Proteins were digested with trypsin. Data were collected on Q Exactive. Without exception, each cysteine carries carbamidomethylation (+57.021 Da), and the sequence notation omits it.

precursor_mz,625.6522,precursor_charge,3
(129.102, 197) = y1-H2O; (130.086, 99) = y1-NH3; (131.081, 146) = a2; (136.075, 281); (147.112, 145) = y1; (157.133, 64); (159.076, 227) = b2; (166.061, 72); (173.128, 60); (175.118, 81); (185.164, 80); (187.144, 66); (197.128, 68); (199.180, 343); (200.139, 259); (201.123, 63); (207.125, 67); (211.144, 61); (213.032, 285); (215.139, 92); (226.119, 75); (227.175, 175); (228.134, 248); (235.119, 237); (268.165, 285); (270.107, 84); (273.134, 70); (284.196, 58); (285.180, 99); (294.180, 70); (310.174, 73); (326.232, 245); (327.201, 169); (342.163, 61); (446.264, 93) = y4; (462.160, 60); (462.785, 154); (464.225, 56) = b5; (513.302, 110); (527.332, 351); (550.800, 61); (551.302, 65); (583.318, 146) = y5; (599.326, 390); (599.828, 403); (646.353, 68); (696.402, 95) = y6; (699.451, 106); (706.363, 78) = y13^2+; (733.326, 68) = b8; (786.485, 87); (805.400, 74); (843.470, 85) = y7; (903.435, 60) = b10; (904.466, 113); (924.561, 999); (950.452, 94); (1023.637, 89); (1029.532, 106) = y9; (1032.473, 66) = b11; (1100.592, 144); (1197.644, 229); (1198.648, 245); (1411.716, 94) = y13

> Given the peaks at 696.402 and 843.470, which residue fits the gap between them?
The separation is 147.068, consistent with phenylalanine (F) at residue mass 147.068.

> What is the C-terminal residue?
Residue: lysine (K).

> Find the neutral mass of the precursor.
It is 1873.935 Da, since (m/z − 1.00728) × 3 gives that value.

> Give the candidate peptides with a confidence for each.
SAAPHPGDIGEFIHEGLK
Estimated confidence: 99%

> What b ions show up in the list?
b2, b5, b8, b10 and b11.

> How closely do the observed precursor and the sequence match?
Using the theoretical m/z of 625.6514, one obtains an error of +1.3 ppm.

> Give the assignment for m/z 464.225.
The signal at m/z 464.225 corresponds to b5, namely the first 5 residues (SAAPH), charge 1+.

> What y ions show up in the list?
y1, y4, y5, y6, y7, y9 and y13.